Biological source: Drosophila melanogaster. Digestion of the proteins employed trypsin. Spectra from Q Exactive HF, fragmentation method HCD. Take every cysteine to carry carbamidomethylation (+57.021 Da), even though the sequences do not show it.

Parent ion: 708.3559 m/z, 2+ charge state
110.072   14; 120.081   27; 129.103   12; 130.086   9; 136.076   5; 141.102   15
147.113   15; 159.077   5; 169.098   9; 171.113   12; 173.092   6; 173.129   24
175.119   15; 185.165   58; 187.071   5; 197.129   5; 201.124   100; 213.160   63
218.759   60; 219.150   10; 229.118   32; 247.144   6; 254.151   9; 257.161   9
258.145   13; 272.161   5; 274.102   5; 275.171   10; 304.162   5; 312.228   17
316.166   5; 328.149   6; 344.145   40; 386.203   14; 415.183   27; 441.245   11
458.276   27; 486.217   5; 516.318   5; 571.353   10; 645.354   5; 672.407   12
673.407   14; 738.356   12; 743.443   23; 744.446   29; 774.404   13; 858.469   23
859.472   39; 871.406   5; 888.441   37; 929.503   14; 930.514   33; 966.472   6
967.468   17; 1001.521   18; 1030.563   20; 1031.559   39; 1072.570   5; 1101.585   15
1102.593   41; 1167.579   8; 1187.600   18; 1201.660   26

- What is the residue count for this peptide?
  12 residues long.

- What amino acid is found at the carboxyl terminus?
  That is lysine (K).

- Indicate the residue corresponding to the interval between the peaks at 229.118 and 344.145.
  The gap is 115.027, which matches aspartate (D), residue mass 115.027.

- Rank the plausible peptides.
  DIDALNEELQQK, probability 0.99

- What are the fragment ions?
  201.124 [a2]; 344.145 [b3]; 888.441 [y7]; 229.118 [b2]; 415.183 [b4]; 1001.521 [y8]; 1187.600 [y10]; 147.113 [y1]; 386.203 [y3-NH3]; 774.404 [y6]; 258.145 [y2-NH3]; 129.103 [y1-H2O]; 275.171 [y2]; 130.086 [y1-NH3]; 257.161 [y2-H2O]; 486.217 [internal LNEE]; 1072.570 [y9]; 871.406 [y7-NH3]; 516.318 [y4]; 645.354 [y5]
Apparently also in the isolation window: LVVATADATLPVSR (2+), giving 175.119 [y1]; 213.160 [b2]; 312.228 [b3]; 458.276 [y4]; 571.353 [y5]; 672.407 [y6]; 743.443 [y7]; 858.469 [y8]; 929.503 [y9]; 1101.585 [y11]